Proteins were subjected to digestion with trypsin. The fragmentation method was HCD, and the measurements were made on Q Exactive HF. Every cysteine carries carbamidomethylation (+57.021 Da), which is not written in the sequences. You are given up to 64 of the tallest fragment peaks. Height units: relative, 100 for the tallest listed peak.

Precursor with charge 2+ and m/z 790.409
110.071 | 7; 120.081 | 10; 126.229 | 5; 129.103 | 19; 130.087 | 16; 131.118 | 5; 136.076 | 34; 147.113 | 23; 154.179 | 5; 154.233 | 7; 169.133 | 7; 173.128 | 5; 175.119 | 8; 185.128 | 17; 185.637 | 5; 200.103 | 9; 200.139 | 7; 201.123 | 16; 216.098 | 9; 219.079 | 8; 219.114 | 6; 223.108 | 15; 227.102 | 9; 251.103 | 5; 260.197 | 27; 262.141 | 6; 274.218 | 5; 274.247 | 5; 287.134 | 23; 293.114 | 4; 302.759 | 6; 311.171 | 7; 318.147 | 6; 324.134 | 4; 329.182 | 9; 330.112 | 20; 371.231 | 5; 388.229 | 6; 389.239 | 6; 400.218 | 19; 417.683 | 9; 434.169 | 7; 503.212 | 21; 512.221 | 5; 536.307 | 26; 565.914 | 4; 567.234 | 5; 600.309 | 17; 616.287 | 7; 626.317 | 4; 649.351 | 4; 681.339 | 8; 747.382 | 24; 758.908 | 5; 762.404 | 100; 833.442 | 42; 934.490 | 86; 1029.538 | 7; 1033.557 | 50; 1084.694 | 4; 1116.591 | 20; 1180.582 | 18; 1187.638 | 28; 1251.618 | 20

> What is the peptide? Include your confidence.
LSQAM[Oxidation]VTAPEFELK
Est. probability: 0.99

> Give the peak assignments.
120.08 = F immonium, 129.10 = y1-H2O, 130.09 = y1-NH3, 147.11 = y1, 173.13 = a2, 200.10 = internal-QA, 201.12 = b2, 216.10 = internal-SQ, 219.08 = internal-AM[Oxidation], 227.10 = internal-PE, 260.20 = y2, 287.13 = internal-SQA, 311.17 = b3-H2O, 318.15 = internal-AM[Oxidation]V, 329.18 = b3, 371.23 = y3-H2O, 389.24 = y3, 400.22 = b4, 434.17 = internal-SQAM[Oxidation], 503.21 = internal-PEFE, 536.31 = y4, 626.32 = y11++, 681.34 = y12-H2O++, 762.40 = y6, 833.44 = y7, 934.49 = y8, 1033.56 = y9, 1116.59 = y10-CH4SO, 1180.58 = y10, 1187.64 = y11-CH4SO, 1251.62 = y11

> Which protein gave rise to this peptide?
PDZ and LIM domain protein Zasp (Zasp52, A1ZA47), residues 942 to 955.